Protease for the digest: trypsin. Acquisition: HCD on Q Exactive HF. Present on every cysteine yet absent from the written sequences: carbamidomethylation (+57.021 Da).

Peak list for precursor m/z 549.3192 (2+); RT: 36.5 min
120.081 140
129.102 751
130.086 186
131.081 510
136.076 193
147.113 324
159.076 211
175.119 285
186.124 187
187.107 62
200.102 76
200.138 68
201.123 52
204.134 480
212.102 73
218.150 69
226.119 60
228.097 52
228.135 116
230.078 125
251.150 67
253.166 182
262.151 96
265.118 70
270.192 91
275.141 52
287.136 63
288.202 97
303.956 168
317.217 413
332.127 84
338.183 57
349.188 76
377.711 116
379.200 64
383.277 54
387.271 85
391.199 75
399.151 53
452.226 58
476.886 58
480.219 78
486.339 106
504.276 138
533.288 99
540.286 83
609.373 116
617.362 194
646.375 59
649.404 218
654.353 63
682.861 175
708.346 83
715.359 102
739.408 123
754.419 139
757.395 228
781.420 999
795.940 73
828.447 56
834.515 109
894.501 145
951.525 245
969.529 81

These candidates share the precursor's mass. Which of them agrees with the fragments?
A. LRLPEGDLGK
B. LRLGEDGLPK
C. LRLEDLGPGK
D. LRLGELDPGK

Result: A, LRLPEGDLGK. Number of matched b and y ions: 11 for A, 6 for B, 8 for C and 8 for D.

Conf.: very strong, 99%
Peaks accounted for:
ion	m/z
y1-H2O	129.10
y1-NH3	130.09
y1	147.11
y2-H2O	186.12
y2-NH3	187.11
y2	204.13
b2-NH3	253.17
b2	270.19
y3	317.22
b3	383.28
internal PEGD	399.15
b5	609.37
y7	715.36
b7	781.42
y8	828.45
b8	894.50
b9	951.53